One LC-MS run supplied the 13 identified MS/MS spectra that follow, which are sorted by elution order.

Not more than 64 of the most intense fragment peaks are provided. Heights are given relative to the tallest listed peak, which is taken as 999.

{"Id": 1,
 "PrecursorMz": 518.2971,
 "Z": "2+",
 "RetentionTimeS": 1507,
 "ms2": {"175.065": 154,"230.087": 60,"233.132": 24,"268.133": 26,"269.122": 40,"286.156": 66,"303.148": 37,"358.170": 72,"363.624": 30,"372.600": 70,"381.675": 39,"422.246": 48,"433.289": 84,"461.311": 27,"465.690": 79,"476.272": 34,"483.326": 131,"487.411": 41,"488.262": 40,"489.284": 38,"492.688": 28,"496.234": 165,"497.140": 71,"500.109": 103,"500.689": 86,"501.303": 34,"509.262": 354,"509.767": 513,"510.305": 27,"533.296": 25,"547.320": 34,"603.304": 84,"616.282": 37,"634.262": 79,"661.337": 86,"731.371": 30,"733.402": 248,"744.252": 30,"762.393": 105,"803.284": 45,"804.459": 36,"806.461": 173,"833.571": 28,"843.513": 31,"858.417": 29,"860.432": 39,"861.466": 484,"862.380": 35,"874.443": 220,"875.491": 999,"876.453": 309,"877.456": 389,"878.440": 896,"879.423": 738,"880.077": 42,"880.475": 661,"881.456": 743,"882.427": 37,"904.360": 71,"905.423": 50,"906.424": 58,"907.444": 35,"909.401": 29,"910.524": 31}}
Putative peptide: (tmtpro)-GNGQTVR (90%)
What each peak is: b2 = 476.272; precursor-NH3(2+) = 509.767; b3 = 533.296; b4 = 661.337; b5 = 762.393; b6 = 861.466

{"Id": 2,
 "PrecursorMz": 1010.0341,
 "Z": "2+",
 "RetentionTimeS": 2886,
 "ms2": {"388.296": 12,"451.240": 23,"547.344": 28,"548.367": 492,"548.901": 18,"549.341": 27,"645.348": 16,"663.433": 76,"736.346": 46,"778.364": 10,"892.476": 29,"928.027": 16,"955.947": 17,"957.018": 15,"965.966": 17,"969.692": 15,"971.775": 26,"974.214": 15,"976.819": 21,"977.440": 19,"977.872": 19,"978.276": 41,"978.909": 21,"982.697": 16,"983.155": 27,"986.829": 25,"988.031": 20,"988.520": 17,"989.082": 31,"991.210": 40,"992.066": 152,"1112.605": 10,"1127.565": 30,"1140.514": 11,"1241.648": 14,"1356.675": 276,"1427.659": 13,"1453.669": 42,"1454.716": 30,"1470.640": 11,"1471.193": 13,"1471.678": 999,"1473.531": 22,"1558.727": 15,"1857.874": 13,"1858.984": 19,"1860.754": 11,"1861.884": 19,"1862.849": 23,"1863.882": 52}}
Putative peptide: (tmtpro)-RGSGTETFTDDPK(tmtpro) (90%)
What each peak is: y2 = 548.367; b4-NH3 = 645.348; b11(2+) = 736.346; b6 = 892.476; y7 = 1127.565; b9 = 1241.648; b10 = 1356.675; b11-H2O = 1453.669; b11 = 1471.678; y12 = 1558.727

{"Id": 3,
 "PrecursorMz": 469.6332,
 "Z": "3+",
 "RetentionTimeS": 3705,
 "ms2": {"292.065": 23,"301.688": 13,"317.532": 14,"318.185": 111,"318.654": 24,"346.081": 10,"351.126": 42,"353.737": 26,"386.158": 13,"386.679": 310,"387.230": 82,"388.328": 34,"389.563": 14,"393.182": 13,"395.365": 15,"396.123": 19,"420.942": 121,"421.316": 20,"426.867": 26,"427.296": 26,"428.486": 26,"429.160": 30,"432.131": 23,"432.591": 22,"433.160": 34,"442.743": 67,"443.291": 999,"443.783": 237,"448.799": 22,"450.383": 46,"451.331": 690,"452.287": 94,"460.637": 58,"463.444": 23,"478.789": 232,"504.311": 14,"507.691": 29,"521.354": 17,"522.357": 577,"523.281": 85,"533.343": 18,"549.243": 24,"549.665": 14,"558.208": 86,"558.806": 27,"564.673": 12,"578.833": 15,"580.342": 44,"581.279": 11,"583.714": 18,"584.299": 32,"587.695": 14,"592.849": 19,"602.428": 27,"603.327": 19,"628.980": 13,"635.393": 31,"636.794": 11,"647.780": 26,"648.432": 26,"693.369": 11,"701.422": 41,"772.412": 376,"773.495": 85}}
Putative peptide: (tmtpro)-EVPAAIAK(tmtpro) (99%)
What each peak is: y4(2+) = 353.737; y1 = 451.331; y2 = 522.357; b2 = 533.343; b4 = 701.422

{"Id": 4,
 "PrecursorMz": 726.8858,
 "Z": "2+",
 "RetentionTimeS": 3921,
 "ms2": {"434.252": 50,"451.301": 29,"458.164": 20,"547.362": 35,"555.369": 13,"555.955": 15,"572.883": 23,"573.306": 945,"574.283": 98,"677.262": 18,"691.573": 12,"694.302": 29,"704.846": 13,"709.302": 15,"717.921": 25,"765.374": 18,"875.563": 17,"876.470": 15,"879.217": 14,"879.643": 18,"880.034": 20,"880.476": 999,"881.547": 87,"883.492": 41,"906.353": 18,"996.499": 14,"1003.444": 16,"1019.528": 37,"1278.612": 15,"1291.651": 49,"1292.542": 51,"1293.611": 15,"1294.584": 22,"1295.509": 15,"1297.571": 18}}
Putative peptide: (tmtpro)-ELFADPATER (90%)
What each peak is: b1 = 434.252; b2 = 547.362; y5 = 573.306; b5 = 880.476; y9 = 1019.528; b9 = 1278.612

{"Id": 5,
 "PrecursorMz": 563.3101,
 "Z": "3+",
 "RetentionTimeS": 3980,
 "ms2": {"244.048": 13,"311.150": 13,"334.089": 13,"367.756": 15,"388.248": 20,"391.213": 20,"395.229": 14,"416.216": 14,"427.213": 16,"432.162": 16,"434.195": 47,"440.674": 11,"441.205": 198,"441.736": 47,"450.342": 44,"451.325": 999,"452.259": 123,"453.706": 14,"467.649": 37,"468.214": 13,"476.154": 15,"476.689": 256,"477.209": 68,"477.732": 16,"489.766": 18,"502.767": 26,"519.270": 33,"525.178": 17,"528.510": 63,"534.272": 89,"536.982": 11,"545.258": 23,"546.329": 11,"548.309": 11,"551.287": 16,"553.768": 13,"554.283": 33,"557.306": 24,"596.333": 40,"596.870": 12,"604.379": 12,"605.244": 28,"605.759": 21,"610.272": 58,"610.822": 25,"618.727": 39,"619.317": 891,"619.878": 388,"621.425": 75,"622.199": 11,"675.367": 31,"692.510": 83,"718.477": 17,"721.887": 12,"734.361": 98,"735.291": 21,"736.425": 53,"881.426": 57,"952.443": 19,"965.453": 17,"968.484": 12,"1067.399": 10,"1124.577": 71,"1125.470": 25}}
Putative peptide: (tmtpro)-DQADFADGLK(tmtpro) (99%)
What each peak is: y5-H2O(2+) = 395.229; y1 = 451.325; b2 = 548.309; precursor-H2O(3+) = 557.306; y3-NH3 = 604.379; b3 = 619.317; y3 = 621.425; b4 = 734.361; y4 = 736.425; b5 = 881.426; b6 = 952.443

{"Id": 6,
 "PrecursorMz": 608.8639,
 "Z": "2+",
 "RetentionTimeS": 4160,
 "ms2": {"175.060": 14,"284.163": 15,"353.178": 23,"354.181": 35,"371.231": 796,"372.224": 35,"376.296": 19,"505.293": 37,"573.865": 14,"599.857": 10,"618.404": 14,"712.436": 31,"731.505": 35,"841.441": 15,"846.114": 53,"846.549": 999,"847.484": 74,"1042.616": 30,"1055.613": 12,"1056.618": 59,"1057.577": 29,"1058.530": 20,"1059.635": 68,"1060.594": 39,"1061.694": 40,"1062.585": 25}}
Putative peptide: (tmtpro)-AELLDPVR (90%)
What each peak is: y3 = 371.231; b2 = 505.293; precursor-H2O(2+) = 599.857; y6 = 712.436; b7 = 1042.616

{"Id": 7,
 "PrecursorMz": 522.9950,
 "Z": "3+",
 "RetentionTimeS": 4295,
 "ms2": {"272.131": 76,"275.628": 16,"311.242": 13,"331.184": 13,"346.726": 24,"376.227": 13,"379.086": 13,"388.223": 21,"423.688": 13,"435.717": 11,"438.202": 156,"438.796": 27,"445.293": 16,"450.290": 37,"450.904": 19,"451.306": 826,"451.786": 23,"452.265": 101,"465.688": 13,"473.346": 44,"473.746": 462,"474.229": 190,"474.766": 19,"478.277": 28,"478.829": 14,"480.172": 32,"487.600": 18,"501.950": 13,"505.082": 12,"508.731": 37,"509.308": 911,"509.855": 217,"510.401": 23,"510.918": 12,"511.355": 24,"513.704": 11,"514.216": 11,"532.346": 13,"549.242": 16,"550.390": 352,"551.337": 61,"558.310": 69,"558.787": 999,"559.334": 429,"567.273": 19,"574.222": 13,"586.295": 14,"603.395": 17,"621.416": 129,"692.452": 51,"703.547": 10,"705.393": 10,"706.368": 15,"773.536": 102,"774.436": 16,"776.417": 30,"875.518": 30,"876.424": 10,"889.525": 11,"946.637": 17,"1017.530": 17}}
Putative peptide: (tmtpro)-VGLSDVAAVK(tmtpro) (99%)
What each peak is: y4(2+) = 346.726; y1 = 451.306; y2 = 550.390; y3 = 621.416; y4 = 692.452; b5 = 776.417; b6 = 875.518; y6-NH3 = 889.525

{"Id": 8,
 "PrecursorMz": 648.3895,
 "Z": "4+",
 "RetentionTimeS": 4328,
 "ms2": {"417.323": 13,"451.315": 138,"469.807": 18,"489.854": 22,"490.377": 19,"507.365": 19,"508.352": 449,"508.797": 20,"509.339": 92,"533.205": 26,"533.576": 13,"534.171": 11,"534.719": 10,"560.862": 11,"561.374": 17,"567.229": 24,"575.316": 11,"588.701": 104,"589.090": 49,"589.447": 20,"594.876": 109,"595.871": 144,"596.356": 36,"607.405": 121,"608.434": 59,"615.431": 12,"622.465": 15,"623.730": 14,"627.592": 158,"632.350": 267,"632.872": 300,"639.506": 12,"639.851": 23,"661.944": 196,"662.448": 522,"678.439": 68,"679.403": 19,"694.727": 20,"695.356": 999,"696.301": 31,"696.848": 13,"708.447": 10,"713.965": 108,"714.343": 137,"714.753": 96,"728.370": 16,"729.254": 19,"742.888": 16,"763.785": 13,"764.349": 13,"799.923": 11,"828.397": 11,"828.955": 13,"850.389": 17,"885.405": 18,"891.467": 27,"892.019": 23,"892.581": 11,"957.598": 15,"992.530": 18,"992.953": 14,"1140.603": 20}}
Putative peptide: (tmtpro)-SNK(tmtpro)PQASYLTTLAVGK(tmtpro) (90%)
What each peak is: y1 = 451.315; b3(2+) = 469.807; y2 = 508.352; b4-H2O(2+) = 509.339; y3 = 607.405; y4 = 678.439; b11-NH3(2+) = 892.019; y6 = 892.581

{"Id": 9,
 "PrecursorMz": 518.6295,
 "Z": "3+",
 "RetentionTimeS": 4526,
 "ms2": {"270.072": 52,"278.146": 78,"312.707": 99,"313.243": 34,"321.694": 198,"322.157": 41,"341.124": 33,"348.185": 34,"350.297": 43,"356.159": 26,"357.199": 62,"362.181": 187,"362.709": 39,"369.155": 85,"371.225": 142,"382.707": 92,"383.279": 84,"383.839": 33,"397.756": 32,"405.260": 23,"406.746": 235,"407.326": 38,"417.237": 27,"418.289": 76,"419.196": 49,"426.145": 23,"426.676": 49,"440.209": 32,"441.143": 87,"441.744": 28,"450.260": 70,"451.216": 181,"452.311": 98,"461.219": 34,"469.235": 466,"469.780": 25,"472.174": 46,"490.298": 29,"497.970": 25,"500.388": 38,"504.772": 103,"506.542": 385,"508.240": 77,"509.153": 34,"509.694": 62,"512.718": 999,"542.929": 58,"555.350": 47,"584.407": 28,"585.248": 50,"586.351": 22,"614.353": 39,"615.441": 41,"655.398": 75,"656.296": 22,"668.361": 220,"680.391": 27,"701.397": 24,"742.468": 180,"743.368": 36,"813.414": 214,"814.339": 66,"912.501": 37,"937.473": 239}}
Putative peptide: (tmtpro)-IHSVASFFVSR (99%)
What each peak is: b3(2+) = 321.694; b4(2+) = 371.225; b5(2+) = 406.746; b1 = 418.289; b6(2+) = 450.260; b2 = 555.350; y7 = 813.414

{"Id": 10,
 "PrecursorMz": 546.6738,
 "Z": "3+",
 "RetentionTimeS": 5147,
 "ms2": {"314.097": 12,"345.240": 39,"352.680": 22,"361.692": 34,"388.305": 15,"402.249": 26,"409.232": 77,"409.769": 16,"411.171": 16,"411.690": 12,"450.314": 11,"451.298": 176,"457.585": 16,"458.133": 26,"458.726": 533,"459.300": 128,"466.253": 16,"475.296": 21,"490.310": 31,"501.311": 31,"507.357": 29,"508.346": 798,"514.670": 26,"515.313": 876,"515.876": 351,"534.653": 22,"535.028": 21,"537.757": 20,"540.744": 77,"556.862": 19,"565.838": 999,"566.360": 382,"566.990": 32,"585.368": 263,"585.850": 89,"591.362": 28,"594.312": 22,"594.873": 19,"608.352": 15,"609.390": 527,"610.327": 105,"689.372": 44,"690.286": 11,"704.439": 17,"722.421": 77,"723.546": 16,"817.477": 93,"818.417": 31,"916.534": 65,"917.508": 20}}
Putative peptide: (tmtpro)-GDLVQVITGK(tmtpro) (99%)
What each peak is: y6(2+) = 475.296; y2 = 508.346; y3-H2O = 591.362; y3 = 609.390; y4-H2O = 704.439; b5 = 817.477; b6 = 916.534

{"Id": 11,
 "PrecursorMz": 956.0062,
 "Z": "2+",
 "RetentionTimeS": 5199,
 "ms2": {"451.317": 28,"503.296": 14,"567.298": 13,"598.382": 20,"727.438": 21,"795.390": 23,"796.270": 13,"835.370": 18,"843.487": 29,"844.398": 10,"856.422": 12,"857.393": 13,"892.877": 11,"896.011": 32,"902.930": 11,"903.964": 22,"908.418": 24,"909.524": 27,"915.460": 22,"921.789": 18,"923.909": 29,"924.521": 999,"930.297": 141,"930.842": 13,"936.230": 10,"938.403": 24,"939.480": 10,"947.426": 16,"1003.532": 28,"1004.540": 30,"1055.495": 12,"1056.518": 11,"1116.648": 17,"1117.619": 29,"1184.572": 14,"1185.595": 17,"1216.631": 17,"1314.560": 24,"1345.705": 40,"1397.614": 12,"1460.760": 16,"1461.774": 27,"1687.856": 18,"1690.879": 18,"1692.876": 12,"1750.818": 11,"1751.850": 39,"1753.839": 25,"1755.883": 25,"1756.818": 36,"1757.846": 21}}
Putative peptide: (tmtpro)-M(ox)DEVIFEEFK(tmtpro) (90%)
What each peak is: y1 = 451.317; b2 = 567.298; y2 = 598.382; y3 = 727.438; b4 = 795.390; y5 = 1003.532; y5 isotope = 1004.540; y6 = 1116.648; b7 = 1184.572; b7 isotope = 1185.595

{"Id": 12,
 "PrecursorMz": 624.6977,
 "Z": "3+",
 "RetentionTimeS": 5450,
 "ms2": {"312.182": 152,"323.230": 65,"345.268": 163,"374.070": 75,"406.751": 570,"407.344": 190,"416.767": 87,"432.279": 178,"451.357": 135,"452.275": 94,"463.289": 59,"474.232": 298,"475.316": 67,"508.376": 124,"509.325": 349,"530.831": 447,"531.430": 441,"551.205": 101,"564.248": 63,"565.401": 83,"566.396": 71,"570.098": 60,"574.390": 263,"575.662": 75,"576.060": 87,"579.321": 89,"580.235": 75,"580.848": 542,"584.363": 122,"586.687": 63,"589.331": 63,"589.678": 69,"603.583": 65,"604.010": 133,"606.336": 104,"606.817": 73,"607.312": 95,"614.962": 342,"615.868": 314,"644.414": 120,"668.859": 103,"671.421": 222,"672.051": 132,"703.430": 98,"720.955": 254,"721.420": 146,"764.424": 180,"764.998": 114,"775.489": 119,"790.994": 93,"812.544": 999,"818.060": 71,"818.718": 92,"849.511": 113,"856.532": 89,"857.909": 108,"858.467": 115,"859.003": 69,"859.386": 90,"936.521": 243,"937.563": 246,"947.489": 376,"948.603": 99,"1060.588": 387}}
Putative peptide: (tmtpro)-AVVEEDLPAIVSAVR (90%)
What each peak is: y8(2+) = 406.751; y9(2+) = 463.289; b2 = 475.316; b3 = 574.390; y6 = 644.414; b4 = 703.430; b6 = 947.489; b7 = 1060.588

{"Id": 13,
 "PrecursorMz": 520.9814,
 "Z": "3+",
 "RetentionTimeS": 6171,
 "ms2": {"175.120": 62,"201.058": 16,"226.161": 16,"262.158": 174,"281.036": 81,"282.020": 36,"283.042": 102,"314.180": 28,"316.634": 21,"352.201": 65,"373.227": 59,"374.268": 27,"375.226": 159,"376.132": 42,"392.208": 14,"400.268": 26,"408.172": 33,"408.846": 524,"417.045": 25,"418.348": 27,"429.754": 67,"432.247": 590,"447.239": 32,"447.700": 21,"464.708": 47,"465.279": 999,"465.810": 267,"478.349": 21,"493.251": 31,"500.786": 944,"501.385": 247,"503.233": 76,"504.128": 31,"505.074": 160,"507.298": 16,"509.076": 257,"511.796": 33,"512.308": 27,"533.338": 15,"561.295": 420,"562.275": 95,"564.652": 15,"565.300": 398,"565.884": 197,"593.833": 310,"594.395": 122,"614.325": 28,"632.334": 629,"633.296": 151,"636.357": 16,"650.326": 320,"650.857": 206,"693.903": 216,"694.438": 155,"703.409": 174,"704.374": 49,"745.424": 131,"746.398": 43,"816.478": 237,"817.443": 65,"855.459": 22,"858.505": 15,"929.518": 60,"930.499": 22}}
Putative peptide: (tmtpro)-DLVALLAEGISR (99%)
What each peak is: y1 = 175.120; y2 = 262.158; y7(2+) = 373.227; y3 = 375.226; y8(2+) = 429.754; y4 = 432.247; y9(2+) = 465.279; b2 = 533.338; y5 = 561.295; y6-H2O = 614.325; y6 = 632.334; b4 = 703.409; y7 = 745.424; y8 = 858.505; y9 = 929.518

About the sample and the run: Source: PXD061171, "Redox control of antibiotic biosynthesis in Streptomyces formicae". Biological source: Streptomyces formicae. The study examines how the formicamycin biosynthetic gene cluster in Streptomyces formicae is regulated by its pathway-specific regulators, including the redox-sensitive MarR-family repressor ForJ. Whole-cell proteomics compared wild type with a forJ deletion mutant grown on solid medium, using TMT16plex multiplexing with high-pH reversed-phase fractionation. Sample conditions: material: whole-cell biomass; medium: SFM agar; time: 5 days growth. Digest: trypsin. Fragmentation: CID; instrument: Orbitrap Eclipse.